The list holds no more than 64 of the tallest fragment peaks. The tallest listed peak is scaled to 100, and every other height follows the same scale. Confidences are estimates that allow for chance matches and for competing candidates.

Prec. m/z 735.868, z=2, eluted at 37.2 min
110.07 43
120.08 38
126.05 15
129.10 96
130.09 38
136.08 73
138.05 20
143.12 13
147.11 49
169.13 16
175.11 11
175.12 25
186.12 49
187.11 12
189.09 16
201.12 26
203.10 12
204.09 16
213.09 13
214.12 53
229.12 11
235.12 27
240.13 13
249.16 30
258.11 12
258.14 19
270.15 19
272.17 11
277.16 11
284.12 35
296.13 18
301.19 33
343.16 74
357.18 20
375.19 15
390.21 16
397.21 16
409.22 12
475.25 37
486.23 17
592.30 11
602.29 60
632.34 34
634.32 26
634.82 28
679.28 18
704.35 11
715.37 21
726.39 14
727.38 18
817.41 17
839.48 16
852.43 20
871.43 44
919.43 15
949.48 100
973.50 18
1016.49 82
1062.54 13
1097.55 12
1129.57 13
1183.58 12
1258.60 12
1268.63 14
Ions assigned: 175.12 -> y1 | 390.21 -> y3 | 602.29 -> y5 | 715.37 -> y6 | 852.43 -> y7 | 949.48 -> y8 | 475.25 -> y8²⁺ | 1183.58 -> y10 | 592.30 -> y10²⁺ | 189.09 -> b2 | 375.19 -> b4 | 270.15 -> b3-H2O | 357.18 -> b4-H2O | 110.07 -> imm H | 120.08 -> imm F
Sequence: STVSFPHLPDNTR, 99%
Modifications: none | Calculated monoisotopic mass: 1469.7263 Da | Bonds covered: 9 of 12 | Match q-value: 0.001

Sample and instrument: Proteolytic enzyme: trypsin.